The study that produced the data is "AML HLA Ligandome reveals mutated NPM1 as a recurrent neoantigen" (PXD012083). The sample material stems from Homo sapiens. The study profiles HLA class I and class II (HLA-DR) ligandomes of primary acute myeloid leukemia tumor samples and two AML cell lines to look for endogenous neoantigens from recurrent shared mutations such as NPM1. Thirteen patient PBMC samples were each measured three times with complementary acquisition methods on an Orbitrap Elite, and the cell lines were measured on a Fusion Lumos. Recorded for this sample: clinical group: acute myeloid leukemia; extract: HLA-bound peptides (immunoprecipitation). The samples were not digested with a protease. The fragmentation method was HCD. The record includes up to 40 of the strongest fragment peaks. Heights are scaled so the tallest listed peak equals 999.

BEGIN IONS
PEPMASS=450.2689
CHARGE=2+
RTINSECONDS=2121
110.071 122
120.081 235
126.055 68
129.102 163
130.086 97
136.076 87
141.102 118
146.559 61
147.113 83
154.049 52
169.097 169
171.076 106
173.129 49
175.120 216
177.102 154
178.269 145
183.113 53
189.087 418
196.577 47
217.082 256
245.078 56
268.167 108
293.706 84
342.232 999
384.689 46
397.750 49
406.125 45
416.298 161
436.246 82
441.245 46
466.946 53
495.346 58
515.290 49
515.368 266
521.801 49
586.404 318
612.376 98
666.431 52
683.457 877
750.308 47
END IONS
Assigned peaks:
| m/z | ion |
|---|---|
| 175.12 | y1 |
| 416.30 | y3 |
| 515.37 | y4 |
| 586.40 | y5 |
| 293.71 | y5^2 |
| 683.46 | y6 |
| 342.23 | y6^2 |
| 217.08 | b2 |
| 666.43 | y6-17 |
| 397.75 | y7-18^2 |
| 189.09 | a2 |
| 141.10 | internal-PA-28 |
| 169.10 | internal-PA |
| 268.17 | internal-PAV |
Call: SEPAVIKR
P(correct): 99%
PTMs: none
Chemical formula: C39H70N12O12
Theoretical neutral mass: 898.5236 Da
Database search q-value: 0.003
From protein: HBS1-like protein (HBS1L, Q9Y450)
Protein positions: 608-615
Organism: Homo sapiens
Precursor neutral mass: 898.523 Da
Order not shown by the fragments: S1-E2, I6-K7